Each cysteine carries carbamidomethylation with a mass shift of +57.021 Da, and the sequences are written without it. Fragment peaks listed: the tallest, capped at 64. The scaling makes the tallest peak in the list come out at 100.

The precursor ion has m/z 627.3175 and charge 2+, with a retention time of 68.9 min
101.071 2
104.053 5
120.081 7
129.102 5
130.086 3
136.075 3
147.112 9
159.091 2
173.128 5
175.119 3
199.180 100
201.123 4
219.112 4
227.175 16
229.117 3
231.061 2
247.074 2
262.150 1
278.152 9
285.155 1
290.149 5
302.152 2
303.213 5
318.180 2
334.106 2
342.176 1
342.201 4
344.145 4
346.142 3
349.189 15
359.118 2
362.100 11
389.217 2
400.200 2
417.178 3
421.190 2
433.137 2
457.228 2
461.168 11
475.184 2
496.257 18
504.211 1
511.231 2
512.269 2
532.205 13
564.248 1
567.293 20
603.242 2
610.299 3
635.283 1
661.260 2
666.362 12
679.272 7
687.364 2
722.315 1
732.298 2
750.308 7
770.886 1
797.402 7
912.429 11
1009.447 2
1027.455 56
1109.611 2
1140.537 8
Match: LIDDMVAFAMK
Certainty: confident
Modified residues: none | Molecular formula: C56H92N12O16S2 | Intensity explained: 82% | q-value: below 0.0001
Fragment annotation:
a2: 199.180
y9: 1027.455
y5: 567.293
y4: 496.257
b2: 227.175
y3: 349.189
y6: 666.362
internal DDM: 362.100
internal DDMV: 461.168
y8: 912.429
y2: 278.152
y1: 147.112
y10: 1140.537
imm(F): 120.081
y7: 797.402
y1-H2O: 129.102
internal AFA: 290.149
imm(M): 104.053
internal IDD: 344.145
internal ID-CO: 201.123
b3: 342.201
internal AF: 219.112
y1-NH3: 130.086
internal DMVA: 417.178
internal ID: 229.117
internal DMV: 346.142
internal VAFA: 389.217
b4: 457.228
internal DM: 247.074
internal MVA: 302.152
y9-H2O: 1009.447
internal IDDM: 475.184
internal DD: 231.061
internal AFAM: 421.190
internal VAF: 318.180

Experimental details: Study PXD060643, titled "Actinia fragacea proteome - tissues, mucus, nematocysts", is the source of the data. This sample is of Actinia fragacea origin. The protease used was trypsin. Acquisition instrument: Q Exactive HF.